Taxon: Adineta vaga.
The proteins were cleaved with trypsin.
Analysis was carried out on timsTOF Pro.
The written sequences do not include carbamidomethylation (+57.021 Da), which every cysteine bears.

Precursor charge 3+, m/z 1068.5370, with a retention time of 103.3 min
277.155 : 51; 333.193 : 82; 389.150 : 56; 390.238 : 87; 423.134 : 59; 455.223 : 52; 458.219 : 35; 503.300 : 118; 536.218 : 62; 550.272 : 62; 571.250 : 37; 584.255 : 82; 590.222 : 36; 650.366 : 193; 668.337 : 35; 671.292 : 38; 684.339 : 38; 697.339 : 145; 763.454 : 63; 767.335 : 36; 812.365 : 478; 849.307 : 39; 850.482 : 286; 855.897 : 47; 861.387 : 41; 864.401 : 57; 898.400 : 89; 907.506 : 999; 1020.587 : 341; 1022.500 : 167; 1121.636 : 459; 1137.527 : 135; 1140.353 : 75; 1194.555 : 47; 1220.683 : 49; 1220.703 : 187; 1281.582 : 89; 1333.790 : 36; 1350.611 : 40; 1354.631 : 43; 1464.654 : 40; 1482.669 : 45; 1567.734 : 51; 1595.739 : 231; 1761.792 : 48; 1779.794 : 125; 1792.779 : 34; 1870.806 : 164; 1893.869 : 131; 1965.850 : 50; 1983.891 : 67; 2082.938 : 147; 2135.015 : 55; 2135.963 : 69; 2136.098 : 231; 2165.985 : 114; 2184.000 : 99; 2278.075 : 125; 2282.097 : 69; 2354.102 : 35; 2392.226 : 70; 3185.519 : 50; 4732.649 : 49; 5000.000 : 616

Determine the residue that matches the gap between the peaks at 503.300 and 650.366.
The two peaks differ by 147.066; this matches phenylalanine (F), residue mass 147.068.

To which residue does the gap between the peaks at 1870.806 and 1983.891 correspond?
With a residue mass of 113.084, leucine or isoleucine (L/I) matches the gap of 113.085.

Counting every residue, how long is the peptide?
28 amino acid residues.

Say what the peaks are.
y2 = 333.193, y4 = 503.300, y5 = 650.366, y6 = 763.454, y7 = 850.482, y8 = 907.506, y9 = 1020.587, y10 = 1121.636, y11 = 1220.703, y12 = 1333.790, y22 = 2392.226, b2 = 277.155, b3 = 390.238, b4 = 550.272, b5 = 697.339, b6 = 812.365, b8 = 1022.500, b9 = 1137.527, b10 = 1194.555, b11 = 1281.582, b13 = 1482.669, b14 = 1595.739, b16 = 1870.806, b17 = 1983.891, b18 = 2082.938, b19 = 2184.000, b21 = 2354.102, b12-H2O = 1350.611, b13-H2O = 1464.654, b19-H2O = 2165.985, int IDC = 389.150, int CFD = 423.134, int ICFD = 536.218

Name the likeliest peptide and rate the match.
YIICFDPLDGSSNIDCLVTIGSIFGIWK
Match probability: 0.99

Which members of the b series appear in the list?
b2, b3, b4, b5, b6, b8, b9, b10, b11, b13, b14, b16, b17, b18, b19 and b21.

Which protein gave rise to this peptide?
Fructose-1,6-bisphosphatase 1 (EDS130_LOCUS3977, A0A813QSZ0, Adineta ricciae), residues 109 to 136 (not unique: other genes encoding it, 1).

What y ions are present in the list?
y2, y4, y5, y6, y7, y8, y9, y10, y11, y12 and y22.

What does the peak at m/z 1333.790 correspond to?
At m/z 1333.790 the ion is y12, which denotes the last 12 residues (LVTIGSIFGIWK), charge 1+.